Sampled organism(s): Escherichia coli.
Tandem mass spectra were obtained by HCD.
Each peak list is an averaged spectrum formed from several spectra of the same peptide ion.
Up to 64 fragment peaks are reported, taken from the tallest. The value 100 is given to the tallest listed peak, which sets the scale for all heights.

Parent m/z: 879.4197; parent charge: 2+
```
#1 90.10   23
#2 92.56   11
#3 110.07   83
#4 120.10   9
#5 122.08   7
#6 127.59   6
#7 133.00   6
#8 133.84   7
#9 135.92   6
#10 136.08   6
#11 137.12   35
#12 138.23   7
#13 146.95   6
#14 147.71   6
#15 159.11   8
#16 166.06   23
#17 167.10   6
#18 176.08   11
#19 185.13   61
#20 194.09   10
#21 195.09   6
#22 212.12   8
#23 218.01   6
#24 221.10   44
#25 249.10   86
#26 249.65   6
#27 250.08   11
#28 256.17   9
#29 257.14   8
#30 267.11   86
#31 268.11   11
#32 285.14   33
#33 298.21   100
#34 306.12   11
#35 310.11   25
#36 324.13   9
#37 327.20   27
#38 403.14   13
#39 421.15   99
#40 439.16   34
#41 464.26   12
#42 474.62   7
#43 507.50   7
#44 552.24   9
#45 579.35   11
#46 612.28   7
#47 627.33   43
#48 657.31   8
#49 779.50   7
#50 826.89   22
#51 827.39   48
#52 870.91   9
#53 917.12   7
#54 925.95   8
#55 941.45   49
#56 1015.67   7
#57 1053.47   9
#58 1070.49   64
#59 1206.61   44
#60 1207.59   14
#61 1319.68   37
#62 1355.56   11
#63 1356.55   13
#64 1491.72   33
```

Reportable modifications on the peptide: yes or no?
Yes, modified as follows: a heavy SILAC label on K6 and a heavy SILAC label on R15.

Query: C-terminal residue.
Arginine [R].

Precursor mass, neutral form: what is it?
1756.825 Da, found by subtracting 1.00728 from the m/z and multiplying the difference by 2.

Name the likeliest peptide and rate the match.
#1 EHGDLK(+8.01)ENAEYHAAR(+10.01) (very high)

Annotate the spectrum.
y1 at 185.13; y2 at 256.17; y3 at 327.20; y4 at 464.26; y5 at 627.33; y8 at 941.45; y9 at 1070.49; y10 at 1206.61; y11 at 1319.68; b2 at 267.11; b3 at 324.13; b4 at 439.16; b5 at 552.24; y9-NH3 at 1053.47; b2-H2O at 249.10; b3-H2O at 306.12; b4-H2O at 421.15; precursor-NH3(2+) at 870.91; int. HG at 195.09; int. HGD at 310.11; imm(H) at 110.07; imm(Y) at 136.08; b2 isotope at 268.11; y10 isotope at 1207.59

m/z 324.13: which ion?
The signal at m/z 324.13 is annotated b3: the first 3 residues (EHG), charge 1+.